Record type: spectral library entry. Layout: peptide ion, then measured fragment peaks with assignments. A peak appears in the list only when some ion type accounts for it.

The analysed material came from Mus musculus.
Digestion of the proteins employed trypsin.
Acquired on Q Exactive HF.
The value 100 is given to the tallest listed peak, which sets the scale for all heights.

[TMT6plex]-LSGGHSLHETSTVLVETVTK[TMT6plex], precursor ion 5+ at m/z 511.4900
102.056 <12> <Imm-E>,
110.072 <28> <Imm-H>,
173.129 <11> <internal-SL-CO>,
201.124 <6> <internal-SL>,
229.119 <3> <internal-VE>,
230.171 <22> <cleaved tag>,
267.109 <2> <internal-HE>,
341.198 <5> <b5++>,
343.254 <4> <b1>,
375.710 <4> <b6-H2O++>,
376.277 <40> <y1>,
384.715 <10> <b6++>,
416.890 <7> <b10+++>,
432.252 <5> <b7-H2O++>,
459.314 <4> <a3>,
477.324 <100> <y2>,
509.787 <13> <b8++>,
544.332 <4> <b4>,
574.308 <31> <b9++>,
576.394 <10> <y3>,
615.826 <14> <b10-H2O++>,
624.832 <19> <b10++>,
659.343 <11> <b11-H2O++>,
668.349 <6> <b11++>,
677.441 <7> <y4>,
681.391 <5> <b5>,
709.867 <45> <b12-H2O++>,
718.873 <5> <b12++>,
759.401 <20> <b13-H2O++>,
768.420 <11> <b6>,
853.512 <4> <a7>,
863.501 <3> <b7-H2O>,
881.507 <17> <b7>,
1018.564 <2> <b8>
Match probability: 90%

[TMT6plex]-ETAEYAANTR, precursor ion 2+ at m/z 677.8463
112.088 <10> <Imm-R-NH3>,
115.087 <7> <internal-AA-CO>,
136.076 <33> <Imm-Y>,
143.082 <5> <internal-AA>,
158.093 <17> <y1-NH3>,
173.092 <6> <internal-TA>,
175.119 <54> <y1>,
216.098 <7> <internal-NT>,
230.171 <100> <cleaved tag>,
235.108 <6> <internal-YA>,
259.141 <12> <y2-NH3>,
276.167 <9> <y2>,
302.135 <9> <internal-TAE>,
331.218 <27> <a1>,
359.213 <32> <b1>,
364.150 <5> <internal-AEY>,
373.184 <11> <y3-NH3>,
390.210 <4> <y3>,
432.266 <5> <a2>,
444.221 <4> <y4-NH3>,
460.261 <19> <b2>,
461.245 <6> <y4>,
503.303 <5> <a3>,
531.299 <19> <b3>,
532.284 <8> <y5>,
632.347 <13> <a4>,
660.342 <78> <b4>,
695.349 <26> <y6>,
795.408 <10> <a5>,
823.406 <50> <b5>,
894.443 <28> <b6>,
965.480 <11> <b7>,
996.476 <23> <y9>
Match probability: 99%

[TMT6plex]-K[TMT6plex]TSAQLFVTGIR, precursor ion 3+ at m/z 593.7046
101.072 <10> <Imm-Q>,
112.087 <5> <Imm-R-NH3>,
120.081 <41> <Imm-F>,
158.093 <18> <y1-NH3>,
175.119 <57> <y1>,
230.171 <92> <cleaved tag>,
271.177 <9> <y2-NH3>,
294.218 <6> <b1++>,
328.198 <7> <y3-NH3>,
344.742 <6> <b2++>,
345.225 <8> <y3>,
388.258 <23> <b3++>,
423.777 <22> <b4++>,
429.246 <10> <y4-NH3>,
446.272 <15> <y4>,
487.806 <100> <b5++>,
544.348 <54> <b6++>,
545.344 <17> <y5>,
617.884 <21> <b7++>,
692.411 <23> <y6>,
805.496 <15> <y7>,
818.553 <6> <a4>,
846.547 <6> <b4>,
933.558 <8> <y8>,
974.606 <11> <b5>,
1004.590 <7> <y9>,
1091.624 <9> <y10>,
1192.672 <12> <y11>
Match probability: 99%

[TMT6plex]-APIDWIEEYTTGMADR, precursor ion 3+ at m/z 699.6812
102.056 <8> <Imm-E>,
104.053 <4> <Imm-M>,
112.088 <3> <Imm-R-NH3>,
136.076 <25> <Imm-Y>,
158.093 <6> <y1-NH3>,
159.092 <42> <Imm-W>,
175.119 <29> <y1>,
230.171 <25> <cleaved tag>,
231.098 <4> <internal-EE-CO>,
241.082 <6> <internal-EE-H2O>,
243.134 <5> <internal-IE>,
247.108 <4> <internal-YT-H2O>,
259.093 <5> <internal-EE>,
265.118 <3> <internal-YT>,
273.119 <4> <y2-NH3>,
273.213 <6> <a1>,
301.208 <24> <b1>,
326.171 <5> <internal-PID>,
344.156 <3> <y3-NH3>,
361.182 <4> <y3>,
398.262 <3> <b2>,
483.349 <4> <a3>,
511.345 <10> <b3>,
549.246 <13> <y5>,
626.372 <100> <b4>,
650.294 <12> <y6>,
751.342 <13> <y7>,
784.457 <7> <a5>,
812.452 <32> <b5>,
914.405 <9> <y8>,
925.536 <4> <b6>,
1043.448 <4> <y9>,
1054.579 <3> <b7>,
1172.491 <7> <y10>
Match probability: 99%

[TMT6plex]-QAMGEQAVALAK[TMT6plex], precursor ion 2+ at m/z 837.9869
230.171 <100> <cleaved tag>,
330.234 <19> <a1>,
358.229 <42> <b1>,
376.276 <32> <y1>,
401.271 <8> <y6++>,
429.267 <33> <b2>,
447.314 <25> <y2>,
532.313 <5> <a3>,
560.308 <18> <b3>,
560.398 <16> <y3>,
617.329 <10> <b4>,
631.435 <24> <y4>,
718.376 <8> <a5>,
730.505 <9> <y5>,
746.372 <18> <b5>,
801.541 <7> <y6>,
846.435 <7> <a6>,
874.431 <25> <b6>,
917.473 <5> <a7>,
945.468 <27> <b7>,
1044.537 <16> <b8>,
1228.659 <5> <b10>,
1317.745 <4> <y11>
Match probability: 99%

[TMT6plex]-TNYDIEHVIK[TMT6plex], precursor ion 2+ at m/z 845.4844
110.072 <33> <Imm-H>,
209.141 <3> <internal-HV-CO>,
230.171 <100> <cleaved tag>,
237.135 <8> <internal-HV>,
267.110 <7> <internal-EH>,
278.113 <2> <internal-NY>,
303.224 <11> <a1>,
331.218 <12> <b1>,
366.177 <3> <internal-EHV>,
376.276 <57> <y1>,
380.192 <3> <internal-IEH>,
393.141 <3> <internal-NYD>,
445.262 <14> <b2>,
489.360 <39> <y2>,
551.773 <7> <b7++>,
580.331 <9> <a3>,
588.429 <21> <y3>,
608.325 <10> <b3>,
705.340 <2> <b4-H2O>,
706.331 <3> <b4-NH3>,
723.352 <86> <b4>,
725.490 <20> <y4>,
808.440 <6> <a5>,
836.435 <21> <b5>,
854.531 <9> <y5>,
937.484 <10> <a6>,
965.480 <56> <b6>,
967.616 <4> <y6>,
1074.547 <13> <a7>,
1102.537 <34> <b7>,
1173.612 <2> <a8>,
1201.602 <11> <b8>,
1314.680 <2> <b9>
Match probability: 99%